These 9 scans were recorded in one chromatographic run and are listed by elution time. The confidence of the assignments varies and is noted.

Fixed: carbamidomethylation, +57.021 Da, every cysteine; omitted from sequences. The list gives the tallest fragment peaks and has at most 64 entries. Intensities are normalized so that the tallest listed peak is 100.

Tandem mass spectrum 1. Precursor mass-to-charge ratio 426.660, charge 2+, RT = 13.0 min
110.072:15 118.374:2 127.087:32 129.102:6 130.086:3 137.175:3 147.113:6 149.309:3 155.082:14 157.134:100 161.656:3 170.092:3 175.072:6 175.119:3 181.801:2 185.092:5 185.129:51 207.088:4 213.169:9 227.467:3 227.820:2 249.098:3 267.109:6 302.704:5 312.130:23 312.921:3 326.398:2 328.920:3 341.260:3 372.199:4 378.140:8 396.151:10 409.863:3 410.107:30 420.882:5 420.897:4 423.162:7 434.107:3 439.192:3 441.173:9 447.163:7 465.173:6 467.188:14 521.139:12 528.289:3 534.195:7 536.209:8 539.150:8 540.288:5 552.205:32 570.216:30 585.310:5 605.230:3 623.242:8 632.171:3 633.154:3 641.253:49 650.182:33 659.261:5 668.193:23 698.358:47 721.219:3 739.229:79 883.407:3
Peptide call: LAEEHSS[Phospho], about even; LAEEHS[Phospho]S, about even
Localization is not certain.
Labelled peaks, assuming the first:
  110.072 immonium H
  157.134 a2
  175.072 y2-98
  185.129 b2
  249.098 internal EH-18
  267.109 internal EH
  312.130 y3-98
  378.140 internal EEH-18
  396.151 internal EEH
  410.107 y3
  441.173 y4-98
  467.188 internal AEEH
  521.139 y4-18
  539.150 y4
  570.216 y5-98
  641.253 y6-98
  650.182 y5-18
  668.193 y5
  721.219 y6-18
  739.229 y6

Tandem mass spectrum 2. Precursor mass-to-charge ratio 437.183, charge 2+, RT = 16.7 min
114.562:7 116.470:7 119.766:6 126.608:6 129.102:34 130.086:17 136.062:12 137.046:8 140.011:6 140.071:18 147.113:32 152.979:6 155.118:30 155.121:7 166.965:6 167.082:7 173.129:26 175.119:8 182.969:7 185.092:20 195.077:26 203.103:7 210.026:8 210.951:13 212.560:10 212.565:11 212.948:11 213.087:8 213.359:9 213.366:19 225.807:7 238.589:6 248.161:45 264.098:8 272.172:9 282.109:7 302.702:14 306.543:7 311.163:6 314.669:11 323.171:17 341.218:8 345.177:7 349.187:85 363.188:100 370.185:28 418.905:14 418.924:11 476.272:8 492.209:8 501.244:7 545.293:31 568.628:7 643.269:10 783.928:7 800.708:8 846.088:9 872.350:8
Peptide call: ETS[Phospho]LDTK, almost certain
Labelled peaks:
  129.102 y1-18
  130.086 y1-17
  147.113 y1
  203.103 a2
  213.087 b2-18
  248.161 y2
  345.177 y3-18
  363.188 y3
  476.272 y4
  545.293 y5-98
  643.269 y5

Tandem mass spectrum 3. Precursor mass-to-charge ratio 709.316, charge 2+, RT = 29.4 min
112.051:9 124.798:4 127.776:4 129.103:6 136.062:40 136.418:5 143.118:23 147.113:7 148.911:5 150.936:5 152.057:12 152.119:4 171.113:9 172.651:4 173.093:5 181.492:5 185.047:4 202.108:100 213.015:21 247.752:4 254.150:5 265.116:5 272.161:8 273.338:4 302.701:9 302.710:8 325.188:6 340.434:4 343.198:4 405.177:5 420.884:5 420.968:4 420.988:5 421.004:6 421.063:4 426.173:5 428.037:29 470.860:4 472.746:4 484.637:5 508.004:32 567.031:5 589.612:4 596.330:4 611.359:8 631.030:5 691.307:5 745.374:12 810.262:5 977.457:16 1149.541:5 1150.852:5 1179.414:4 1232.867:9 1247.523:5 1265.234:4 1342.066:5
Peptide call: AVTAYS[Phospho]PEDEKK, highly likely
Labelled peaks:
  129.103 y1-18
  143.118 a2
  147.113 y1
  171.113 b2
  254.150 b3-18
  272.161 b3
  325.188 b4-18
  343.198 b4
  745.374 y6
  977.457 y8-98
  1149.541 y10-98
  1247.523 y10

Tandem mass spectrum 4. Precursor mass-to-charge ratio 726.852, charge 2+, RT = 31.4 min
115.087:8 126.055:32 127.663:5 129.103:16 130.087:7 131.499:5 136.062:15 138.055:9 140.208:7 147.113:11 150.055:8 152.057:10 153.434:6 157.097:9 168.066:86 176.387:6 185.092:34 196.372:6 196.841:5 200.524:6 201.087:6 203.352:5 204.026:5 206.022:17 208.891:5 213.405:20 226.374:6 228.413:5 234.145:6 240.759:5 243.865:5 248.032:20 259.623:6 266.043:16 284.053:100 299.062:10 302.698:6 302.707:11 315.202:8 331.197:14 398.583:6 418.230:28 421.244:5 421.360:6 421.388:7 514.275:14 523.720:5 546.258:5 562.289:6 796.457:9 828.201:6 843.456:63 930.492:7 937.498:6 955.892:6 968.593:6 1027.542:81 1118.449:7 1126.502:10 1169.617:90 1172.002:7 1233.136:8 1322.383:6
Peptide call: EAETKS[Phospho]PLVSPSK, highly likely
Labelled peaks:
  129.103 y1-18
  130.087 y1-17
  147.113 y1
  201.087 b2
  234.145 y2
  331.197 y3
  418.230 y4
  562.289 y10(2+)
  796.457 y8-98
  937.498 b9-98

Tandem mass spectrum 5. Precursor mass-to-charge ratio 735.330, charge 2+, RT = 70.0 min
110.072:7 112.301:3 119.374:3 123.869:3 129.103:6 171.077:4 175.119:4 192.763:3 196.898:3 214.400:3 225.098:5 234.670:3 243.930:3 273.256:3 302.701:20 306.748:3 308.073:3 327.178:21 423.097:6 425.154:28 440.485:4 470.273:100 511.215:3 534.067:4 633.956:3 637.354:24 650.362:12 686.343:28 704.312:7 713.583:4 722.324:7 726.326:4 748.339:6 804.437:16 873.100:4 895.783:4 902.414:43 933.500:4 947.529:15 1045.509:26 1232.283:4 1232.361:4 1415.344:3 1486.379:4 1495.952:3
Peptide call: SRT[Phospho]PSLPT[Phospho]PPTR, about even; S[Phospho]RTPSLPT[Phospho]PPTR, less likely
Localization is not certain.
Labelled peaks, assuming the first:
  175.119 y1
  327.178 b3-98
  425.154 b3
  470.273 y4
  650.362 y6-98
  686.343 parent-98(2+)
  704.312 b6-18
  722.324 b6
  726.326 parent-18(2+)
  748.339 y6
  902.414 b8-98
  947.529 y9-98
  1045.509 y9

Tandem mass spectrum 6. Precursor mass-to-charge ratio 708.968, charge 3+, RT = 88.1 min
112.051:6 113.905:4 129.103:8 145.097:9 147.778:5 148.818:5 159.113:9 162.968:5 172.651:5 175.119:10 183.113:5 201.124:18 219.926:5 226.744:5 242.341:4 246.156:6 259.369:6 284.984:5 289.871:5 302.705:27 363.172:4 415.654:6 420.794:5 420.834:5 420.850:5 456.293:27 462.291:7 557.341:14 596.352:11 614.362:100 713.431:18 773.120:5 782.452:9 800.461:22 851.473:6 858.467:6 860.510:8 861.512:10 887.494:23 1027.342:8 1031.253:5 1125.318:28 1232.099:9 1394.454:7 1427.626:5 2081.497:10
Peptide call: DSS[Phospho]DEHCVDISSVGTPLAR, about even; DS[Phospho]SDEHCVDISSVGTPLAR, about even
Localization is not certain.
Labelled peaks, assuming the first:
  175.119 y1
  183.113 internal IS-18
  201.124 internal IS
  246.156 y2
  456.293 y4
  557.341 y5
  596.352 y6-18
  614.362 y6
  713.431 y7
  782.452 y8-18
  800.461 y8
  887.494 y9
  1027.342 b9-98
  1125.318 b9
  1394.454 b12-18

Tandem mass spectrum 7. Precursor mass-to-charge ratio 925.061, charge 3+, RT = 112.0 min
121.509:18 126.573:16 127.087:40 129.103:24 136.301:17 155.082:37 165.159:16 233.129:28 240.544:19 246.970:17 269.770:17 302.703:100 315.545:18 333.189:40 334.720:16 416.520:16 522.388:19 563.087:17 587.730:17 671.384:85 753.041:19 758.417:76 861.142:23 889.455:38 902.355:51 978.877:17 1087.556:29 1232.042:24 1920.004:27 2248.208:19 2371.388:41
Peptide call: GPPEGSETM[Oxidation]PYIDES[Phospho]PTMSPQLSAR, highly likely
Labelled peaks:
  127.087 a2
  155.082 b2
  333.189 y3
  671.384 y6
  758.417 y7
  889.455 y8
  902.355 b9
  1087.556 y10

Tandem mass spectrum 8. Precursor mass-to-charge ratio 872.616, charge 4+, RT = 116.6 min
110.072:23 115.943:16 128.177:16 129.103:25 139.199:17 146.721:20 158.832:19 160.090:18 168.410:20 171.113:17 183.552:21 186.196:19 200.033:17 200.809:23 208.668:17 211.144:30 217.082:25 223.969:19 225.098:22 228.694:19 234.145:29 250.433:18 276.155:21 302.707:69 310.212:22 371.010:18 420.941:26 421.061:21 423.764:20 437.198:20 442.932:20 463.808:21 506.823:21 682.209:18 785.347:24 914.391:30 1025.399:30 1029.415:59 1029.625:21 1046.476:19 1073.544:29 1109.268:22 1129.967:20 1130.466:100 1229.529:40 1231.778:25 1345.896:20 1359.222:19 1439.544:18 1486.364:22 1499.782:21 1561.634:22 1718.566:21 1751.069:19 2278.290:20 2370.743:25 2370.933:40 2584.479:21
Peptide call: HSAES[Phospho]STSEDNSPEHPYLPLVTDEDSWYSK, less likely; HSAESSTSEDNS[Phospho]PEHPYLPLVTDEDSWYSK, less likely; HSAESS[Phospho]TSEDNSPEHPYLPLVTDEDSWYSK, less likely; HSAESSTS[Phospho]EDNSPEHPYLPLVTDEDSWYSK, less likely
Localization is not certain.
Labelled peaks, assuming the first:
  110.072 immonium H
  129.103 y1-18
  225.098 b2
  234.145 y2
  310.212 internal PLV
  785.347 y6
  914.391 y7
  1029.415 y8
  1129.967 b20(2+)
  1130.466 y9
  1229.529 y10

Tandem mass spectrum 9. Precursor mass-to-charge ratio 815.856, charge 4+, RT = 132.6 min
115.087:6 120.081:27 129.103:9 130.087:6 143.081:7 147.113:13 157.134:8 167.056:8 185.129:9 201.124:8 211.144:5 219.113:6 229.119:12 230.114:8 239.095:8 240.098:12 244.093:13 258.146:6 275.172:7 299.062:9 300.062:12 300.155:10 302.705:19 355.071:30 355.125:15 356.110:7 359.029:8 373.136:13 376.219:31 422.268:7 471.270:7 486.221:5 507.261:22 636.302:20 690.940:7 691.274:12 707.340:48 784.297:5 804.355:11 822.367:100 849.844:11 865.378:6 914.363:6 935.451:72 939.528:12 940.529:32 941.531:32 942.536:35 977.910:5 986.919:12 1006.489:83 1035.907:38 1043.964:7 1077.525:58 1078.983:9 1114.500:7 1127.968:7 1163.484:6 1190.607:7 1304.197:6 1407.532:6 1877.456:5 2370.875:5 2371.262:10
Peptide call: KKSEPS[Phospho]S[Phospho]PDHGSSTIEQDLAALDAEMTQK, less likely; KKS[Phospho]EPSS[Phospho]PDHGSSTIEQDLAALDAEMTQK, less likely; KKSEPSS[Phospho]PDHGSS[Phospho]TIEQDLAALDAEMTQK, less likely; KKSEPSS[Phospho]PDHGS[Phospho]STIEQDLAALDAEMTQK, less likely
Localization is not certain.
Labelled peaks, assuming the first:
  115.087 internal AA-28
  129.103 b2(2+)
  130.087 y1-17
  143.081 internal AA
  147.113 y1
  157.134 internal LA-28
  185.129 internal LA
  201.124 internal DL-28
  229.119 internal DL
  230.114 internal TQ
  244.093 internal QD
  258.146 y2-17
  275.172 y2
  300.155 internal DLA
  355.125 internal EQD-18
  373.136 internal EQD
  376.219 y3
  486.221 internal IEQD
  507.261 y4
  636.302 y5
  690.940 b18(3+)
  691.274 b18(3+) M+1
  707.340 y6
  784.297 b14-18(2+)
  804.355 y7-18
  822.367 y7
  849.844 b15(2+)
  865.378 b16-98(2+)
  914.363 b16(2+)
  935.451 y8
  986.919 b18-98(2+)
  1006.489 y9
  1035.907 b18(2+)
  1077.525 y10
  1078.983 b20-98(2+)
  1114.500 b21-98(2+)
  1127.968 b20(2+)
  1163.484 b21(2+)
  1190.607 y11

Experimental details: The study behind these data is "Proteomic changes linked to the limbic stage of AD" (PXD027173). Species: Homo sapiens. Conditions of this sample: material: brain tissue, CA1 field of hippocampus; clinical group: Alzheimer's disease (Braak stage III-IV); extract: Fe(III)-IMAC phosphopeptide enrichment. Proteolysis: trypsin. Mass spectrometer: Q Exactive HF. Fragmentation method: HCD.